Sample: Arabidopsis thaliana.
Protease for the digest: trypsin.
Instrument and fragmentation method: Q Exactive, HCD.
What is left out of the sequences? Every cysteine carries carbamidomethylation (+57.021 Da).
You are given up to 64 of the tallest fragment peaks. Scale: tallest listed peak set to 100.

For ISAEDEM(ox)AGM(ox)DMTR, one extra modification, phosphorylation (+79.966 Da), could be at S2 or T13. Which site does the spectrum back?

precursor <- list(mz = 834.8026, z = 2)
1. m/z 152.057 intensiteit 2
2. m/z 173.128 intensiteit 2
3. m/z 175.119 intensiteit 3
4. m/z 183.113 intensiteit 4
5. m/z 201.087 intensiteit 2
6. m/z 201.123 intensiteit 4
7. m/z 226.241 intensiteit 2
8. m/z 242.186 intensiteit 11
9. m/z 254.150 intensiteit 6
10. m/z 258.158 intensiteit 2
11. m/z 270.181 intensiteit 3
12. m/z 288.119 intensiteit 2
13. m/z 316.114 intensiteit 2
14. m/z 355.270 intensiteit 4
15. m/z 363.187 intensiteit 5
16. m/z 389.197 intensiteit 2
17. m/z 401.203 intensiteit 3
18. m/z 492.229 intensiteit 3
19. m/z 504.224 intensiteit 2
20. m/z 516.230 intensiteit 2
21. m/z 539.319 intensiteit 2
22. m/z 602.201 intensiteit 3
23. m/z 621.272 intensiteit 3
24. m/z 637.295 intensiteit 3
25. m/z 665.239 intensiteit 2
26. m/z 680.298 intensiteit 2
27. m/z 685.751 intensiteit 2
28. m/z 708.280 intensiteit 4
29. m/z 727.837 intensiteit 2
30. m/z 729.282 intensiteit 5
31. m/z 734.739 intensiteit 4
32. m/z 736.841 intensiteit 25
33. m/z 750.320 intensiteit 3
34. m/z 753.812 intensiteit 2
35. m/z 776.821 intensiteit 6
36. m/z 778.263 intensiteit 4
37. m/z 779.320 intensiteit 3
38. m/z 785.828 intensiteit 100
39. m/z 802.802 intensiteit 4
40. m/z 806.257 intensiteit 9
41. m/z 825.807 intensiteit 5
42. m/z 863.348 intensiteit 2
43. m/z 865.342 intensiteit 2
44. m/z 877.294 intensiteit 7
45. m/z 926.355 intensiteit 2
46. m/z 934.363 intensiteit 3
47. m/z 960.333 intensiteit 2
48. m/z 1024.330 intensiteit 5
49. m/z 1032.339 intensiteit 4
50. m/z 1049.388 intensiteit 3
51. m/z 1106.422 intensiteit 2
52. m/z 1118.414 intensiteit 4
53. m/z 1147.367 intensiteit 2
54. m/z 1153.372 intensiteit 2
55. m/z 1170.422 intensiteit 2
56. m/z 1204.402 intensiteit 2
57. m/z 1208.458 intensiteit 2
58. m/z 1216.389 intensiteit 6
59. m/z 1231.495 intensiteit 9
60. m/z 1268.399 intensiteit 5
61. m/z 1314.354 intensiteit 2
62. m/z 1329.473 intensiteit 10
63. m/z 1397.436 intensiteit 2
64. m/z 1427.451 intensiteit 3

The modification is on T13: ISAEDEM(ox)AGM(ox)DMT(ph)R. y6 at 806.257, y7 at 877.294 and y10 at 1268.399 can be matched with the modification on T13, but not with it on S2.

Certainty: 0.99
Annotated peaks: 173.128 (a2); 175.119 (y1); 183.113 (b2-H2O); 201.087 (internal-AE); 201.123 (b2); 254.150 (b3-H2O); 258.158 (y2-H3PO4); 288.119 (internal-SAE); 316.114 (internal-AED); 389.197 (y3-H3PO4); 401.203 (b4); 504.224 (y4-H3PO4); 516.230 (b5); 602.201 (y4); 685.751 (y12-H3PO4²⁺); 708.280 (y6-H3PO4); 734.739 (y12²⁺); 778.263 (y13²⁺); 779.320 (y7-H3PO4); 802.802 (parent-CH4SO²⁺); 806.257 (y6); 863.348 (b8); 877.294 (y7); 926.355 (y8-H3PO4); 960.333 (y8-CH4SO); 1024.330 (y8); 1049.388 (b10-H2O); 1153.372 (y9); 1170.422 (y10-H3PO4); 1204.402 (y10-CH4SO); 1268.399 (y10); 1397.436 (y11)